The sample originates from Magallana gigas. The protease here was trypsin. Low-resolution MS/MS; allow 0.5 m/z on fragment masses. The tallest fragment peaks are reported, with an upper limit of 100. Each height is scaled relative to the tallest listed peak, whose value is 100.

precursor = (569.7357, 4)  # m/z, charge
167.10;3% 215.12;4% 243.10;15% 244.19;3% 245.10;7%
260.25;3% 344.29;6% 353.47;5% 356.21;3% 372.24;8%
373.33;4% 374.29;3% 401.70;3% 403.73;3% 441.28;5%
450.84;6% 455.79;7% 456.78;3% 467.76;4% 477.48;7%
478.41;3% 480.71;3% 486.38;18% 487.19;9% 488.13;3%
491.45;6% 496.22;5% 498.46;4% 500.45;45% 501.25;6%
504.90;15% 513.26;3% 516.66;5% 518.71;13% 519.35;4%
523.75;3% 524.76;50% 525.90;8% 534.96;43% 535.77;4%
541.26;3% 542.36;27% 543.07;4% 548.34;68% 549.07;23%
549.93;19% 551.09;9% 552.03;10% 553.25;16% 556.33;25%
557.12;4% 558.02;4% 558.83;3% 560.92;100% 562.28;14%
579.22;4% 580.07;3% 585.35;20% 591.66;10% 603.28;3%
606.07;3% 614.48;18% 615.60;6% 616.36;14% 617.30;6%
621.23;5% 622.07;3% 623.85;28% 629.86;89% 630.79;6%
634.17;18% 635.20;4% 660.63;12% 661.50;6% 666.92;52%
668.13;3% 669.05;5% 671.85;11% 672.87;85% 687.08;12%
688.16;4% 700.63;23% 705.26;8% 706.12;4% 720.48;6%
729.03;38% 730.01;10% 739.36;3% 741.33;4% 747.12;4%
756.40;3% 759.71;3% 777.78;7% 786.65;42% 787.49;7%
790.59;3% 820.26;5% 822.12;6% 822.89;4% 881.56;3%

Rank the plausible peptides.
EMEDEADGGDEVVNSDDHKGK (99%)

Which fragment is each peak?
b2-H2O	243.10
b3-H2O	372.24
y14³⁺	486.38
y9²⁺	500.45
y15³⁺	524.76
y16³⁺	548.34
y11²⁺	614.48
y18³⁺	629.86
b5	634.17
b5 iso1	635.20
y12²⁺	671.85
y19³⁺	672.87
y13²⁺	700.63
b6	705.26
b6 iso1	706.12
y14²⁺	729.03
y15²⁺	786.65
b7	820.26

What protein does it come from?
Basigin (CGI_10013707, K1Q7U7), residues 342 to 362 (not unique: other genes encoding it, 2).

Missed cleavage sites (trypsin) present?
Number missed: 1, directly after K19.

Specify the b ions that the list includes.
b5, b6 and b7.

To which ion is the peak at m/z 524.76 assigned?
At m/z 524.76 the ion is y15³⁺, which denotes the last 15 residues (DGGDEVVNSDDHKGK), charge 3+.